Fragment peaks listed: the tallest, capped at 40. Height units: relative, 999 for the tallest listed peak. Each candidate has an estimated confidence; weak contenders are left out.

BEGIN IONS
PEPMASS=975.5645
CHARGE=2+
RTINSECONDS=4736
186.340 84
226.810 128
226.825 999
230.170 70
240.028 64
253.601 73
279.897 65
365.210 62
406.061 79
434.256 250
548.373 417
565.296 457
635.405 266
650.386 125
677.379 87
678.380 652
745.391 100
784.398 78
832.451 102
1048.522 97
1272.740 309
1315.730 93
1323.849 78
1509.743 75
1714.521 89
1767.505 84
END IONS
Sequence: [TMTpro]-EMLPGIQLESPK[TMTpro]
Assignment confidence: secure
PTMs: a TMTpro tag on the N-terminus and a TMTpro tag on K12
Chemical formula: C75[13C]14H150N16[15N]4O25S
Theoretical neutral mass: 1949.1153 Da
Precursor error: -0.4 ppm
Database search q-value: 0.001
Assigned peaks:
  678.380 b3
  565.296 b2
  548.373 y2
  1272.740 y9
  635.405 y3
  434.256 b1
  650.386 a3
  832.451 b5
  1315.730 b9

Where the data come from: Proteins were digested with trypsin. The instrument in this experiment was Orbitrap Fusion Lumos.